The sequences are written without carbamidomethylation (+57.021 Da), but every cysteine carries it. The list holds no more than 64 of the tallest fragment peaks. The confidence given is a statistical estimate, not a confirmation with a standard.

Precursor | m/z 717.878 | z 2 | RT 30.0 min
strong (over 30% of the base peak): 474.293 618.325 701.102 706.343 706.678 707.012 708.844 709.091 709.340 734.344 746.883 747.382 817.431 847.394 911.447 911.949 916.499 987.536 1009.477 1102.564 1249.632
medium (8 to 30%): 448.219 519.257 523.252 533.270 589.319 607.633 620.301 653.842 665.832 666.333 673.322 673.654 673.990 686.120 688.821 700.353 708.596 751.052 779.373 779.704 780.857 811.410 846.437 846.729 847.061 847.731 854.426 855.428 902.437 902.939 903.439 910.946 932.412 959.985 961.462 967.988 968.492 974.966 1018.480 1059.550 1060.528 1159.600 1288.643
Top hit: GKFDAVVEDVVEK
Estimated confidence: 99%
Close rivals: n/a
Molecular formula: C64H103N15O22
Calculated mass: 1433.7402 Da
Explained intensity: 30%
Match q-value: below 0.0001
From protein: Protein translocase subunit SecA 1 (secA1, Q99VM2)
Order taken from the database: G1-K2, V7-E8
Peak labels:
- b4, 448.22
- y4, 474.29
- b5, 519.26
- y5, 589.32
- b6, 618.33
- y7, 817.43
- b8, 846.44
- y8, 916.50
- b9, 961.46
- y9, 987.54
- b10, 1060.53
- y10, 1102.56
- b11, 1159.60
- y11, 1249.63
- b12, 1288.64

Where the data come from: The sample was prepared from Staphylococcus aureus. Sample conditions: strain: USA300 JE2; material: cells; medium: tryptic soy agar with 100 mM MgCl2; time: 24 h growth; extract: streptavidin enrichment of probe-labelled proteins. The protease here was trypsin. Which instrument and fragmentation? LTQ Orbitrap and CID.